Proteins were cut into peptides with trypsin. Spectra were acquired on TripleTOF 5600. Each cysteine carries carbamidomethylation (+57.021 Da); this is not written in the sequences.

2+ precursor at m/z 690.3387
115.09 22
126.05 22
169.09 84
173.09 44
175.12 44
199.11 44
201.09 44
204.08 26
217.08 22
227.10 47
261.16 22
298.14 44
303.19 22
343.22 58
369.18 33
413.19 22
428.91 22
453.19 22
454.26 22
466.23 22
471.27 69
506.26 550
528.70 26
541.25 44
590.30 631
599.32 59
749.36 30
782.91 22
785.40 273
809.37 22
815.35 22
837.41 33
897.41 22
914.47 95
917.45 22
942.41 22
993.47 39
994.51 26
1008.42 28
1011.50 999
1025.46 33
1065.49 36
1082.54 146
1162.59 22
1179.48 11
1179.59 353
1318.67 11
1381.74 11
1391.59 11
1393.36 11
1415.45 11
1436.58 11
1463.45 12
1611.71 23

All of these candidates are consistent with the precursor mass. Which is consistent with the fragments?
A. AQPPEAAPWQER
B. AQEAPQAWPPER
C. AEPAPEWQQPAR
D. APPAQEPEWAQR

The peptide is AEPAPEWQQPAR (C). b and y ions that find a matching peak: 1 for A, 1 for B, 13 for C and 1 for D.

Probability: 0.99
What each peak is: 1011.50 -> y8+ | 590.30 -> y10++ | 506.26 -> y8++ | 1179.59 -> y10+ | 785.40 -> y6+ | 1082.54 -> y9+ | 471.27 -> y4+ | 599.32 -> y5+ | 227.10 -> int EP | 173.09 -> a2+ | 175.12 -> y1+ | 199.11 -> int EP-CO | 201.09 -> b2+ | 298.14 -> b3+ | 993.47 -> y8-H2O+ | 1065.49 -> y9-NH3+ | 369.18 -> b4+ | 466.23 -> b5+ | 897.41 -> y7-NH3+